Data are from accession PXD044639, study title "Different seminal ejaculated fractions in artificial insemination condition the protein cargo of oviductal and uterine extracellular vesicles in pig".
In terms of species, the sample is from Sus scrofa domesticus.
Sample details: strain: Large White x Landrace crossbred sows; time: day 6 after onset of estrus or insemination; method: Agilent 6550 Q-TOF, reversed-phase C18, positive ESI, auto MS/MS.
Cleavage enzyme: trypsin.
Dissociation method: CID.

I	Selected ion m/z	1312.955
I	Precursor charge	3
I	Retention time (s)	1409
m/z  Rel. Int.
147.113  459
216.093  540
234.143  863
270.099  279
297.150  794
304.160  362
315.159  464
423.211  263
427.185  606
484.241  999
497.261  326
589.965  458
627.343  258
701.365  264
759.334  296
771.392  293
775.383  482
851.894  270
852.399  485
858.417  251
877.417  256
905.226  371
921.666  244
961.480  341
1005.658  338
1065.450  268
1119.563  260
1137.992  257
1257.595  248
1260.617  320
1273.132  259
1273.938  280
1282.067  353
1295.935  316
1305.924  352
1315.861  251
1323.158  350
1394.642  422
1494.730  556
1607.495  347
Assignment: VMAVDALASSHPLTTPAEEVNTPAQISEMFDSISYSK - 0.60
Precursor neutral mass: 3935.843 Da
Assigned peaks:
147.113	y1
234.143	y2
484.241	y4
851.894	y15²⁺
771.392	b8
858.417	b9
1494.730	b15
759.334	y13-NH3²⁺
1257.595	b25-NH3²⁺
852.399	y15²⁺ M+1